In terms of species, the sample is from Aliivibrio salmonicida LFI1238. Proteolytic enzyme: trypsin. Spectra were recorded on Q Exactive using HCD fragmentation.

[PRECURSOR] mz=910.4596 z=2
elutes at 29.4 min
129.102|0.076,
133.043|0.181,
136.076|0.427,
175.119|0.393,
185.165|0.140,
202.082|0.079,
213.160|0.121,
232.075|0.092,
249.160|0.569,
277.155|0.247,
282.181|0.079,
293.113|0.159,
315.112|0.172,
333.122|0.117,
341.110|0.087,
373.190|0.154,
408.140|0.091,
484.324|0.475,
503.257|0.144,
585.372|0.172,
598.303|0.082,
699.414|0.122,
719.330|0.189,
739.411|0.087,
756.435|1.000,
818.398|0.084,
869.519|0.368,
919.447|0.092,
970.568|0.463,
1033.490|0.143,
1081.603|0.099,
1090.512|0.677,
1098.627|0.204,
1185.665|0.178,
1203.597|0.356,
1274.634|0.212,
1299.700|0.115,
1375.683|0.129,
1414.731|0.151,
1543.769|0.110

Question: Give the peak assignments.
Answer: 175.119 is y1 +R | 484.324 is y4 +PLV | 585.372 is y5 +T | 699.414 is y6 +N | 756.435 is y7 +G | 869.519 is y8 +I | 970.568 is y9 +T | 1098.627 is y10 +Q | 1185.665 is y11 +S | 1299.700 is y12 +N | 1414.731 is y13 +D | 1543.769 is y14 +E | 277.155 is b2 +IY | 739.411 is y7-NH3 | 1081.603 is y10-NH3 | 249.160 is a2 | 185.165 is int(LV-CO) | 202.082 is int(NS) | 213.160 is int(LV) | 293.113 is int(YE) | 408.140 is int(YED) | 136.076 is imm(Y)

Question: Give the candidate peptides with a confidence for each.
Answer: IYEDNSQTIGNTPLVR
Chance of being right: 0.99
Runners-up: none found

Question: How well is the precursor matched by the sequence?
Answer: The error is -3.6 ppm relative to the theoretical m/z of 910.4629.

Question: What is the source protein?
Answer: Cysteine synthase (cysK, B6EJQ9), residues 4 to 19.

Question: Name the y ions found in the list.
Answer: y1, y4, y5, y6, y7, y8, y9, y10, y11, y12, y13 and y14.

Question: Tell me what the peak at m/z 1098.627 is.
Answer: The annotation at m/z 1098.627 is y10, which stands for the last 10 residues (QTIGNTPLVR), charge 1+.